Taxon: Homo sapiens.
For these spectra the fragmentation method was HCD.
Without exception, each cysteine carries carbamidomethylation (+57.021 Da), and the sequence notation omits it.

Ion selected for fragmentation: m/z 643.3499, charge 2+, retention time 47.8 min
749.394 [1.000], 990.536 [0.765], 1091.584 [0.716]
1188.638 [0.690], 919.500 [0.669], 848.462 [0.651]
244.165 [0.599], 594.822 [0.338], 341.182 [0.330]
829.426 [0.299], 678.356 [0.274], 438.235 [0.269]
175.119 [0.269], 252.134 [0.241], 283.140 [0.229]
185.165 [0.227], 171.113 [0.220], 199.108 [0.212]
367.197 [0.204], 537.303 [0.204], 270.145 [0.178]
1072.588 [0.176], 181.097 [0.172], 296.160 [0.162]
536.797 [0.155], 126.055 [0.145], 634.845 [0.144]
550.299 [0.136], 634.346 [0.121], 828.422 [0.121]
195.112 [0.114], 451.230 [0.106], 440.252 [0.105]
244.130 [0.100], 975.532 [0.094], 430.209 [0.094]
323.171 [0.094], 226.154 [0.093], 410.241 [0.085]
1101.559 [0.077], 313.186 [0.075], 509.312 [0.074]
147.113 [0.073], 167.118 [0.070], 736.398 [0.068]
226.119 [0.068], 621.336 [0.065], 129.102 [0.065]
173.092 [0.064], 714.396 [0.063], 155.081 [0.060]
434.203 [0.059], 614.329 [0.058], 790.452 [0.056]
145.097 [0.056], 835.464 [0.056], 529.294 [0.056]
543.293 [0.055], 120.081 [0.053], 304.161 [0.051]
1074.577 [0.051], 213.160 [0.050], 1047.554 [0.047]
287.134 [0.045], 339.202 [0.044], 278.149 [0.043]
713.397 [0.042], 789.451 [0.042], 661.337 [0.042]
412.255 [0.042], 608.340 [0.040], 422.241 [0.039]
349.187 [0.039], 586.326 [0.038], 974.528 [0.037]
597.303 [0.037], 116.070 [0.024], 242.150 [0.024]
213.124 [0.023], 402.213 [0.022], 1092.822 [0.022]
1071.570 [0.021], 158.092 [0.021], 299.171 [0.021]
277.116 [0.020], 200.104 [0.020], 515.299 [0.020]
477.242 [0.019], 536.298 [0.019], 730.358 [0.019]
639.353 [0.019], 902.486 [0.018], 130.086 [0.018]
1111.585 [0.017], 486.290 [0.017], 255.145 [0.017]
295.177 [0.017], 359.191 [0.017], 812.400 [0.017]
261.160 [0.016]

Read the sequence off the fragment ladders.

The precursor sits at m/z 643.3499 with charge 2+, so the neutral mass is 1284.685 Da.

y ions, from the C-terminus, starting at water plus a proton (19.018):
y1 175.119: +156.101 = R
y2 304.161: +129.042 = E
y3 451.230: +147.069 = F
y4 550.299: +99.069 = V
y5 678.356: +128.057 = Q
y6 749.394: +71.038 = A
y7 848.462: +99.068 = V
y8 919.500: +71.038 = A
y9 990.536: +71.036 = A
y10 1091.584: +101.048 = T
y11 1188.638: +97.054 = P
From the last y ion to the whole peptide (MH+): 97.05 = P

Reading the b ions from the N-terminus, with a proton (1.007) as the start:
b2 195.112: +194.105 = a gap consistent with P + P
b3 296.160: +101.048 = T
b4 367.197: +71.037 = A
b5 438.235: +71.038 = A
b6 537.303: +99.068 = V
b7 608.340: +71.037 = A
b8 736.398: +128.058 = Q
b9 835.464: +99.066 = V
b11 1111.585: +276.121 = a gap that could be E + F
The whole peptide (MH+ - H2O) lies 156.10 above the last b ion, matching R

The peptide comes out as PPTAAVAQVFER, calculated mass 1284.683 Da.

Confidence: very strong, 99%
Ions assigned: 175.12 -> y1 | 304.16 -> y2 | 451.23 -> y3 | 550.30 -> y4 | 678.36 -> y5 | 749.39 -> y6 | 848.46 -> y7 | 919.50 -> y8 | 990.54 -> y9 | 1091.58 -> y10 | 1188.64 -> y11 | 594.82 -> y11++ | 195.11 -> b2 | 296.16 -> b3 | 367.20 -> b4 | 438.24 -> b5 | 537.30 -> b6 | 608.34 -> b7 | 736.40 -> b8 | 835.46 -> b9 | 1111.59 -> b11 | 158.09 -> y1-NH3 | 287.13 -> y2-NH3 | 434.20 -> y3-NH3 | 661.34 -> y5-NH3 | 278.15 -> b3-H2O | 349.19 -> b4-H2O | 167.12 -> a2 | 339.20 -> a4 | 410.24 -> a5 | 634.35 -> prec-H2O++ | 145.10 -> internal TA-CO | 155.08 -> internal TA-H2O | 171.11 -> internal AV | 173.09 -> internal TA | 181.10 -> internal PT-H2O | 199.11 -> internal PT | 200.10 -> internal AQ | 226.12 -> internal TAA-H2O | 242.15 -> internal AAV | 244.13 -> internal TAA | 252.13 -> internal PTA-H2O | 270.15 -> internal PTA | 277.12 -> internal FE | 299.17 -> internal VAQ | 313.19 -> internal AAVA | 341.18 -> internal PTAA | 440.25 -> internal PTAAV | 120.08 -> immonium F | 634.85 -> prec-H2O++ isotope